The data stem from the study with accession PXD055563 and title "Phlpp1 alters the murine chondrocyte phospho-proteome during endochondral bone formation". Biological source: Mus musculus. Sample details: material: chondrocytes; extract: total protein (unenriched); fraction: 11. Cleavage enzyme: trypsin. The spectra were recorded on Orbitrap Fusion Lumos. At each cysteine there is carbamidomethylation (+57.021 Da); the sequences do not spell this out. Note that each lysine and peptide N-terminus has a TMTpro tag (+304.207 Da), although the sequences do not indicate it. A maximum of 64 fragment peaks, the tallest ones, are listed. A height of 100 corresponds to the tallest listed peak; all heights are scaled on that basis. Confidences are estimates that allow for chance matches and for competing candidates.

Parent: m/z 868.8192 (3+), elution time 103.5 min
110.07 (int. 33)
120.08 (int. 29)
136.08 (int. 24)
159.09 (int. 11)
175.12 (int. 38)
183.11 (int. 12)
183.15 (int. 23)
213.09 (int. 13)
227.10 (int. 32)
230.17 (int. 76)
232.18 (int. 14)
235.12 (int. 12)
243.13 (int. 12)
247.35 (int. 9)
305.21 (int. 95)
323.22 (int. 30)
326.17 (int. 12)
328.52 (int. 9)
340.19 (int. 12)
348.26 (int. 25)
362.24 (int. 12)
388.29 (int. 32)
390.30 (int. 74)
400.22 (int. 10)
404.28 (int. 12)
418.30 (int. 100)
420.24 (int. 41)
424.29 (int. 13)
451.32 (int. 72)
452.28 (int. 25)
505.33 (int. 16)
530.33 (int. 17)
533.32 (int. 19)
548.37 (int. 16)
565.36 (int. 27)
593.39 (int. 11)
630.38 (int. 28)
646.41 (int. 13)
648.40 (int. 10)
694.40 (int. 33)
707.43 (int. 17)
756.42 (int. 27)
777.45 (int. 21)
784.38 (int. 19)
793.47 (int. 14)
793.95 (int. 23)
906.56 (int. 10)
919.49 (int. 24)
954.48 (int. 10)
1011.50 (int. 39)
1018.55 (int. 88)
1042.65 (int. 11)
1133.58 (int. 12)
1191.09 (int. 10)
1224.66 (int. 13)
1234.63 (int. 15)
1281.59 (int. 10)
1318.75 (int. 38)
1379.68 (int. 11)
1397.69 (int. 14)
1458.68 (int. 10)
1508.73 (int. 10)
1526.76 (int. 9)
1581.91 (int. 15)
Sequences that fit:
1) DIIKEYTDVYPEIIER (almost certain, 99%)
Modified residues: only the fixed ones | Elemental formula: C107[13C]14H192N22[15N]4O36 | Precursor mass error: +0.5 ppm | Share of listed intensity explained: 32% | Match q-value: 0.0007 | Source protein: Melanoma-associated antigen D1 (Maged2, Q9ER67) | Taxon: Mus musculus
Annotation:
136.08,immonium Y
175.12,y1
305.21,intact tag
340.19,PEI internal
400.22,y3-NH3
420.24,b1
505.33,a2
530.33,y4
533.32,b2
646.41,b3
756.42,y6
793.95,b8 2+
919.49,y7
1018.55,y8
1133.58,y9
1234.63,y10
1379.68,y11-H2O
1397.69,y11
1508.73,y12-H2O